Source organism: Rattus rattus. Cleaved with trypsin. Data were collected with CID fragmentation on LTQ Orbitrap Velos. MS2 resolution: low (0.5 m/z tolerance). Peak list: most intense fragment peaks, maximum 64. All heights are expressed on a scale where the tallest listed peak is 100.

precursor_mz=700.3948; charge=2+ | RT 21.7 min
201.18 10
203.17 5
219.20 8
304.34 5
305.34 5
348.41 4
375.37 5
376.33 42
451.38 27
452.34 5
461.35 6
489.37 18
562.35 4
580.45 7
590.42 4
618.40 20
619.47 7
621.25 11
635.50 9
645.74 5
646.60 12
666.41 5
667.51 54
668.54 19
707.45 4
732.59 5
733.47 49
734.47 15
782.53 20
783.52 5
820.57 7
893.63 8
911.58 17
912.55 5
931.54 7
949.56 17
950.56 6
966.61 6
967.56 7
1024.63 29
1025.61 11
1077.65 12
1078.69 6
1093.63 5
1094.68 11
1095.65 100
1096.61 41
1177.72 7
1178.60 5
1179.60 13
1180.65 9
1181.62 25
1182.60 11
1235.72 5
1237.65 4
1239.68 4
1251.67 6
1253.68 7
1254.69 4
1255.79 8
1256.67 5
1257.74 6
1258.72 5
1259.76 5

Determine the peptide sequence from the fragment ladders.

The 2+ precursor at m/z 700.3948 corresponds to a neutral mass of 1398.775 Da.

y ions: C-terminus first, starting mass water plus a proton (19.018):
y1 451.38: +432.36 = K(+304.21)
y2 580.45: +129.07 = E
y3 667.51: +87.06 = S
y4 782.53: +115.02 = D
y5 911.58: +129.05 = E
y6 1024.63: +113.05 = L/I
MH+ exceeds the last y ion by 375.15, corresponding to A with the terminal +304.21

The b-ion series, read from the N-terminus, with a start of 1.007 (one proton):
b1 376.33: +375.32 = A with the terminal +304.21
b2 489.37: +113.04 = L/I
b3 618.40: +129.03 = E
b4 733.47: +115.07 = D
b5 820.57: +87.10 = S
b6 949.56: +128.99 = E
What is left from the last b ion to MH+ less water: 432.21 = K(+304.21)

The peptide assignment is (itraq8)-ALEDSEK(itraq8), for which the calculated mass is 1398.782 Da. The mass differences alone cannot distinguish L from I.

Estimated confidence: almost certain
Labelled peaks: 451.38 y1+; 580.45 y2+; 667.51 y3+; 782.53 y4+; 911.58 y5+; 1024.63 y6+; 376.33 b1+; 489.37 b2+; 618.40 b3+; 733.47 b4+; 820.57 b5+; 949.56 b6+; 562.35 y2-H2O+; 893.63 y5-H2O+; 931.54 b6-H2O+; 348.41 a1+; 461.35 a2+; 590.42 a3+; 452.34 y1+ iso1; 619.47 b3+ iso1; 668.54 y3+ iso1; 734.47 b4+ iso1; 783.52 y4+ iso1; 912.55 y5+ iso1; 950.56 b6+ iso1; 1025.61 y6+ iso1